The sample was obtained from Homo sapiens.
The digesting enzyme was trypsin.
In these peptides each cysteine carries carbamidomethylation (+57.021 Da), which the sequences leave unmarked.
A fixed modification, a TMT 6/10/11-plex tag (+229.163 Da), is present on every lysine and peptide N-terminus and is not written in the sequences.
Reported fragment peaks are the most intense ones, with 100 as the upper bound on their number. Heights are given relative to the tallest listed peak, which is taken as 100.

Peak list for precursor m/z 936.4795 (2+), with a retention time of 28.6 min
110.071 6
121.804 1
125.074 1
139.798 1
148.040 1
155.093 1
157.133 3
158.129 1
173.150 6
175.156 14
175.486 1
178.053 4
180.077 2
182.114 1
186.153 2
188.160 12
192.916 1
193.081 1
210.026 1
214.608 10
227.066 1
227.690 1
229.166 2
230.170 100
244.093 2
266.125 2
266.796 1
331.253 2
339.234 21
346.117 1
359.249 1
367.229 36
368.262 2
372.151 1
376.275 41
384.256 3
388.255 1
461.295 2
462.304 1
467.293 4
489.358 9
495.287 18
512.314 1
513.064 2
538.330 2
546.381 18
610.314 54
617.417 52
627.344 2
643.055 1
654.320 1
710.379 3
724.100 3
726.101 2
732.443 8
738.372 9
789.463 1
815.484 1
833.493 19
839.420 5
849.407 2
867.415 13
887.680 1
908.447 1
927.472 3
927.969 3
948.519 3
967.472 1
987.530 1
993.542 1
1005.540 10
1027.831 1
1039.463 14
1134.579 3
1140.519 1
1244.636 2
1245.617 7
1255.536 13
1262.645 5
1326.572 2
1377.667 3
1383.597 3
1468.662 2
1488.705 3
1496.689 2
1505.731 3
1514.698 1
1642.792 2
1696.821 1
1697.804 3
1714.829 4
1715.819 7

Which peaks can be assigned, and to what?
110.071,imm(H)
230.170,cleaved tag
244.093,internal-QD
339.234,a1
359.249,y1-NH3
367.229,b1
372.151,internal-QDQ
376.275,y1
467.293,a2
489.358,y2
495.287,b2
546.381,y3
610.314,b3
617.417,y4
710.379,a4
732.443,y5
738.372,b4
815.484,y6-H2O
833.493,y6
839.420,a5
849.407,b5-H2O
867.415,b5
927.472,p-H2O++
927.969,p-NH3++
948.519,y7
987.530,y8-H2O
1005.540,y8
1039.463,b7
1134.579,y9
1140.519,b8
1244.636,y10-H2O
1245.617,y10-NH3
1255.536,b9
1262.645,y10
1326.572,b10
1377.667,y11
1383.597,b11
1488.705,y12-NH3
1496.689,b12
1505.731,y12

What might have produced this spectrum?
HQDQEGDTDAGLK
Confidence in the match: 99%

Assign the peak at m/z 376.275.
Identity of m/z 376.275: y1 - the last residue (K), charge 1+.

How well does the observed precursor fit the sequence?
The theoretical m/z is 936.4786, which gives an error of +1.0 ppm.

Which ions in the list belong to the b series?
b1, b2, b3, b4, b5, b7, b8, b9, b10, b11 and b12.

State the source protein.
Microtubule-associated protein tau (MAPT, P10636), residues 32 to 44.